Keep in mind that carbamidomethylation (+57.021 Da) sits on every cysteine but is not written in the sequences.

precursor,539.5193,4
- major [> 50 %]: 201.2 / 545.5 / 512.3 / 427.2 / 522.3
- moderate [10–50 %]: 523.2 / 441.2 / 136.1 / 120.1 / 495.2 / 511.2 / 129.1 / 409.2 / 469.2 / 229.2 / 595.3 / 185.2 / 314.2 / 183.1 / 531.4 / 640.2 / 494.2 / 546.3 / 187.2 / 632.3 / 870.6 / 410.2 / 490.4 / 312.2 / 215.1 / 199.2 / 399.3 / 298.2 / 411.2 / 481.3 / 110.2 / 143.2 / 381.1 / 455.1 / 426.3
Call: THGLHVDAEEVLTLEGFCK
Estimated confidence: 90%
PTMs: only the fixed ones | Calculated monoisotopic mass: 2154.0416 Da | Backbone bonds with an ion: 4 of 18 | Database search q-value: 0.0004 | Measured neutral mass: 2154.048 Da
Fragment assignments: 110.2: imm(H), 120.1: imm(F), 129.1: y1-H2O, 409.2: b4, 494.2: y4-NH3, 511.2: y4, 545.5: b10^2, 640.2: y5

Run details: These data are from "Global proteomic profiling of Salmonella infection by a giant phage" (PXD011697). Sample organism: Salmonella phage SPN3US. Recorded for this sample: material: cells; medium: M9CA medium with glucose. The digestion used trypsin. Acquired on Orbitrap Fusion Lumos. Fragments were measured at unit resolution, so match them within 0.5 m/z.